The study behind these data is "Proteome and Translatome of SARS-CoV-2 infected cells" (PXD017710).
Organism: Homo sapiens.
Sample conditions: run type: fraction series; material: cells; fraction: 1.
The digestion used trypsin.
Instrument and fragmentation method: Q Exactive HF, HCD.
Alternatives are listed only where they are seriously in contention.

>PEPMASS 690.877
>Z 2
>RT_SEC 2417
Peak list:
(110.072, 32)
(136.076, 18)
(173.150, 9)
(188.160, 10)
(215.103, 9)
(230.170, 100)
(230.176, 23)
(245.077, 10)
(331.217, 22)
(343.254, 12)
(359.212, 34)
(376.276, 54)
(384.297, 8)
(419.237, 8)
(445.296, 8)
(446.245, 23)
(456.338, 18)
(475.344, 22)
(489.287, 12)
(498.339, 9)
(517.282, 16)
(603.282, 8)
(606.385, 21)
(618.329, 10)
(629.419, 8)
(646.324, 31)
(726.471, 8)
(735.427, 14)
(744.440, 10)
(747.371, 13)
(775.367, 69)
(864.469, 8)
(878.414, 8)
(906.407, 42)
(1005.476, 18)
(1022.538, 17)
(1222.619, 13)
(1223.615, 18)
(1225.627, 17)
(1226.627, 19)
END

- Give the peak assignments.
  230.170 -> whole tag, 331.217 -> a1, 359.212 -> b1, 376.276 -> y1, 446.245 -> b2, 475.344 -> y2, 489.287 -> a3, 517.282 -> b3, 606.385 -> y3, 618.329 -> a4, 646.324 -> b4, 735.427 -> y4, 747.371 -> a5, 775.367 -> b5, 864.469 -> y5, 878.414 -> a6, 906.407 -> b6, 1005.476 -> b7, 1022.538 -> y7

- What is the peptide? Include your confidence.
  (+229.16)-ESAEEMVK(+229.16) (0.99)

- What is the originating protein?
  ESF1 homolog (ESF1, Q9H501), residues 613 to 620.